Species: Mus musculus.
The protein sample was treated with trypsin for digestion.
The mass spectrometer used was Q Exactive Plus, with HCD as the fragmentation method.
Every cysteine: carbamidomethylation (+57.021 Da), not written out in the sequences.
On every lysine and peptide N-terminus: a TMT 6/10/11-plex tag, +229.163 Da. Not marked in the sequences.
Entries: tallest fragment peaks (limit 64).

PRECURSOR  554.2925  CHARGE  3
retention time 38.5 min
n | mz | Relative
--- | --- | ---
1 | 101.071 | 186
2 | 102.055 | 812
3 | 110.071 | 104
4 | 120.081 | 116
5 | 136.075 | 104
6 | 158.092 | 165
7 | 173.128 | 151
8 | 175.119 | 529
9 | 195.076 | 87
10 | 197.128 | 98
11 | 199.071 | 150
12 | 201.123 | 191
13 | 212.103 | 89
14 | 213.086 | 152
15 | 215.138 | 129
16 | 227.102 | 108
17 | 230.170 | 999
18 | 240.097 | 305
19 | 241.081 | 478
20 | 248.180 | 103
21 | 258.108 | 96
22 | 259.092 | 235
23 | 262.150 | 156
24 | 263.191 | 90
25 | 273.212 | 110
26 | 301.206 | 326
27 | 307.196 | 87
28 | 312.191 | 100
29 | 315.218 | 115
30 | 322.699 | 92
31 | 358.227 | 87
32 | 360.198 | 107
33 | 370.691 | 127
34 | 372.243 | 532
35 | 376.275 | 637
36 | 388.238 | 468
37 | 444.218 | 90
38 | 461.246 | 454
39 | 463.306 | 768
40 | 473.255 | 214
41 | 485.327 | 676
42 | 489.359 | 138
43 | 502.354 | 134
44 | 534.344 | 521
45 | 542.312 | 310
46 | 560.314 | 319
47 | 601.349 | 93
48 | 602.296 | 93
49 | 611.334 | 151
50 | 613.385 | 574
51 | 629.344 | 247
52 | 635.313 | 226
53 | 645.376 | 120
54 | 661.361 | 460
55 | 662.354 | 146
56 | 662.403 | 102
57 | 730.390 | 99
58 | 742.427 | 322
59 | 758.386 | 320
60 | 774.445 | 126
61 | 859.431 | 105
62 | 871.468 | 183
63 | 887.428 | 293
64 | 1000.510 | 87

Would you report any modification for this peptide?
Nope.

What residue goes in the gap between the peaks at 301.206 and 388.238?
Gap 87.032: serine (S), residue mass 87.032.

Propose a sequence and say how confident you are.
ASPGSEELTVTNAR (0.99)

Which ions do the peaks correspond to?
230.170: intact tag
102.055: E immonium
175.119: y1+
388.238: b2+
661.361: y6+
461.246: y4+
301.206: b1+
758.386: b6+
560.314: y5+
542.312: b4+
887.428: b7+
629.344: b5+
158.092: y1-NH3+
611.334: b5-H2O+
774.445: y7+
273.212: a1+
360.198: y3+
859.431: a7+
730.390: a6+
601.349: a5+
444.218: y4-NH3+
1000.510: b8+

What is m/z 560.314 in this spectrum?
m/z 560.314 represents y5+, namely the last 5 residues (VTNAR), charge 1+.

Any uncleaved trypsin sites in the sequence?
Missed sites: 0.